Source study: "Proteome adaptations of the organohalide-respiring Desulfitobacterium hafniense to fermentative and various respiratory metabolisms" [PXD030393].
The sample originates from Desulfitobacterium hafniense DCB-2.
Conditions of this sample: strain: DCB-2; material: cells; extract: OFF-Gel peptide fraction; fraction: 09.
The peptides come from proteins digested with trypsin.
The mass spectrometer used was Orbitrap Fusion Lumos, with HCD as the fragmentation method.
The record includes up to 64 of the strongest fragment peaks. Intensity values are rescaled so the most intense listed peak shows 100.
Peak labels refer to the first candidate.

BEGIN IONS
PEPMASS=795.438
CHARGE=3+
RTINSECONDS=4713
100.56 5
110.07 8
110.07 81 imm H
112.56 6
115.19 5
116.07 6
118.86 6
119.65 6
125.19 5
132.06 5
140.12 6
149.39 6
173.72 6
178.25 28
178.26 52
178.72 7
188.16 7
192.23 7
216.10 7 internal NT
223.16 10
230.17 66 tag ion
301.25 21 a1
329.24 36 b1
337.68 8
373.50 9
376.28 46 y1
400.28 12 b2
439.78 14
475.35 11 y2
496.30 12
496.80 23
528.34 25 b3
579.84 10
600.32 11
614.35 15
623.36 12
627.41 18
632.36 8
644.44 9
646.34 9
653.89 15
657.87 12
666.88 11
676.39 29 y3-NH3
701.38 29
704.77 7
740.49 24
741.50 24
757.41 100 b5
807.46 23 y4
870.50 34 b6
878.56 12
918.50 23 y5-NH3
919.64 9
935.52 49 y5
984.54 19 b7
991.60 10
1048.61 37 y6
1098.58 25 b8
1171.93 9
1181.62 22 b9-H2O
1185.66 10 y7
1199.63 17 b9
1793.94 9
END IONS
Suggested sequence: [TMT6plex]-VAQNDINNTHIQNW[Dioxidation]VK[TMT6plex], probable
Formula: C98[13C]8H168N28[15N]2O32
Calculated mass: 2383.2650 Da
Bond coverage: 13 of 15
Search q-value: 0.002
Protein match: DUF1836 domain-containing protein (Dhaf_2901, B8FYK1)
Position in protein: 41-56
Order taken from the database: N4-D5, N13-W14